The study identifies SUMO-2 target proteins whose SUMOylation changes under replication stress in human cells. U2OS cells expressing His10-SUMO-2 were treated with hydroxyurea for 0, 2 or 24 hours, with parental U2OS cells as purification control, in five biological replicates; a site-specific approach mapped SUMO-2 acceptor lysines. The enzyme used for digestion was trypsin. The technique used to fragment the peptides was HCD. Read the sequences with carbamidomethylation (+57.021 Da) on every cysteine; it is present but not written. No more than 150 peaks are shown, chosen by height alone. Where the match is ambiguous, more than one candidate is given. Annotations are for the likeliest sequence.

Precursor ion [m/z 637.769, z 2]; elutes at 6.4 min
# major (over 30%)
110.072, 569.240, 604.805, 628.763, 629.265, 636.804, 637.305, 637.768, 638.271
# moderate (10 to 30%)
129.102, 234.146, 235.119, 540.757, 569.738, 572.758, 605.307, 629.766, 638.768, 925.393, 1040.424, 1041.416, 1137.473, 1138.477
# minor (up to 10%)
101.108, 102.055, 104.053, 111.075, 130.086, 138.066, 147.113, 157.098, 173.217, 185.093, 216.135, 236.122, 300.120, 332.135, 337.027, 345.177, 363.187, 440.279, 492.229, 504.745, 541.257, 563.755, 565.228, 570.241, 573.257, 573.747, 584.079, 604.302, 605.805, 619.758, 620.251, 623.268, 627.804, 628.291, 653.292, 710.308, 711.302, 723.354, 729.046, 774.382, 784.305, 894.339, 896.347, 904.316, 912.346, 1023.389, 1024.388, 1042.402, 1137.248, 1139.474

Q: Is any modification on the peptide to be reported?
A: No.

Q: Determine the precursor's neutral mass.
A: 1273.523 Da. Working: subtract the proton mass 1.00728 from the m/z, then multiply by 2.

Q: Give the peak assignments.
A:
101.108	imm(K)
102.055	imm(E)
104.053	imm(M)
110.072	imm(H)
111.075	imm(H) isotope
129.102	y1-H2O
130.086	y1-NH3
147.113	y1
216.135	y2-H2O
234.146	y2
235.119	b2
236.122	b2 isotope
300.120	int PDS
332.135	b3-H2O
345.177	y3-H2O
363.187	y3
492.229	y4
569.240	y10++
569.738	y10++ isotope
570.241	y10++ 2nd isotope
623.268	y5
628.763	precursor-H2O++
629.265	precursor-H2O++ isotope
629.766	precursor-H2O++ 2nd isotope
637.768	precursor++
638.271	precursor++ isotope
638.768	precursor++ 2nd isotope
710.308	y6
894.339	b8-H2O
912.346	b8
925.393	y8
1023.389	b9-H2O
1024.388	b9-H2O isotope
1040.424	y9
1137.473	y10
1138.477	y10 isotope
1139.474	y10 2nd isotope

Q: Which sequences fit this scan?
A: HPDSQSMEESK
Est. probability: 0.99

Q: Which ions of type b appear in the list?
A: b2 and b8.

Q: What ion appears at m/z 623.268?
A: Peak at m/z 623.268, assigned y5: the last 5 residues (MEESK), charge 1+.

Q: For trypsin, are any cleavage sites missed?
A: No site was missed.

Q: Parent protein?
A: Zinc finger protein 608 (ZNF608, Q9ULD9), residues 1300 to 1310.